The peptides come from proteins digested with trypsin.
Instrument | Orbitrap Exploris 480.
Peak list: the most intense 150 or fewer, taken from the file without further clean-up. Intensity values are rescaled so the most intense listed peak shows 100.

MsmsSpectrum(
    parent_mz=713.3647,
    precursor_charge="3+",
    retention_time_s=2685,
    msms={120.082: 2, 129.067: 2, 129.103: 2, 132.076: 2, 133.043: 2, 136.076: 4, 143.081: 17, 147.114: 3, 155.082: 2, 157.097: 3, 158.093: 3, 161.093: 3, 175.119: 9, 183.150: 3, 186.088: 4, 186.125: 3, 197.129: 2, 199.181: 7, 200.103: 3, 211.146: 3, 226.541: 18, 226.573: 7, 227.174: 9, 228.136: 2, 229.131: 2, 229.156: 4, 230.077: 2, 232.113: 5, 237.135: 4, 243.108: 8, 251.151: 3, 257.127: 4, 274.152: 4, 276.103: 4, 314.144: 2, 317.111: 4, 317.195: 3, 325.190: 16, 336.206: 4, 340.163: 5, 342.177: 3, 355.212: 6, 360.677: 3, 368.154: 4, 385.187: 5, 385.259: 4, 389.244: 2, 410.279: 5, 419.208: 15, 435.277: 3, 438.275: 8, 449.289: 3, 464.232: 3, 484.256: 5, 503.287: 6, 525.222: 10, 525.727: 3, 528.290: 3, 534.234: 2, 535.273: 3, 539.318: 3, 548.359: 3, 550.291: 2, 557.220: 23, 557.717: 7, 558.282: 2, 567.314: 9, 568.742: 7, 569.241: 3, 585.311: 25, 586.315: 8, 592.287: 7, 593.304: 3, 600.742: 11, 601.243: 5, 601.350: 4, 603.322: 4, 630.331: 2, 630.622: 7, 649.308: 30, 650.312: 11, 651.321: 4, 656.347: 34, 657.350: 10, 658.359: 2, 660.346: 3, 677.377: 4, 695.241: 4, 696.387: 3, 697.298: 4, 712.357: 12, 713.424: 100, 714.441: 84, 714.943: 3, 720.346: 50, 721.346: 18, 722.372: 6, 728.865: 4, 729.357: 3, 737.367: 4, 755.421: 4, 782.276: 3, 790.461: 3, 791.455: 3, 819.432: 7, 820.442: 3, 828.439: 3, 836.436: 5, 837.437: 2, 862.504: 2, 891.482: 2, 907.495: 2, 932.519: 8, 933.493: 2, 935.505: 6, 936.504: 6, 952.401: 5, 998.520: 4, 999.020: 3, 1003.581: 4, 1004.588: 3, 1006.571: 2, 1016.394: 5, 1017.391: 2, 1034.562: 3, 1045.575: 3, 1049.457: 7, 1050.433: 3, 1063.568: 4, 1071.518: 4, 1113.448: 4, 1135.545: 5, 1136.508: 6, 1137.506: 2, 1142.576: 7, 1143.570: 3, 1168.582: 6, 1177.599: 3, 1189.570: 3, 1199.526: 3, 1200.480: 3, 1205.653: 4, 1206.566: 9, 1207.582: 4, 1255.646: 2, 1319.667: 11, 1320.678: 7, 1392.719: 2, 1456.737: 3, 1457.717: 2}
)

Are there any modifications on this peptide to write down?
Yes. What should be reported: oxidation on M20.

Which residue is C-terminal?
It is arginine (R).

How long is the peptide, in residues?
It has 23 residues.

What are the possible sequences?
1. AAGGQVVVHIASDNVAGGAM[Oxidation]AAR (0.99)

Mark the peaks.
b2	143.081
y1-NH3	158.093
y1	175.119
int(AGG)	186.088
b3	200.103
int(VAG)	228.136
y2-NH3	229.131
int(GGQ)	243.108
b4	257.127
int(GAM[Oxidation])	276.103
int(SDN)	317.111
y3	317.195
int(VVH)	336.206
int(GGQV)	342.177
y8^2	360.677
b5-NH3	368.154
b5	385.187
int(VVVH)	435.277
int(VVHI)	449.289
y4	464.232
b6	484.256
y6-CH4SO	528.290
y5	535.273
y7-CH4SO	585.311
y7-CH4SO isotope	586.315
y6	592.287
b13^2	603.322
y7	649.308
y7 isotope	650.312
y7 2nd isotope	651.321
y8-CH4SO	656.347
y8-CH4SO isotope	657.350
y8-CH4SO 2nd isotope	658.359
b14^2	660.346
y8	720.346
y8 isotope	721.346
y15^2	728.865
y9-CH4SO	755.421
a9	791.455
b9	819.432
b9 isotope	820.442
b10	932.519
y21^2	998.520
y21^2 isotope	999.020
b11	1003.581
b11 isotope	1004.588
y12-CH4SO	1071.518
y12	1135.545
b13	1205.653
y13	1206.566
y14-CH4SO	1255.646
b14	1319.667
b14 isotope	1320.678

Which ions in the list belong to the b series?
b2, b3, b4, b5, b6, b9, b10, b11, b13 and b14.

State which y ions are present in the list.
y1, y3, y4, y5, y6, y7, y8, y12, y13, y15 and y21.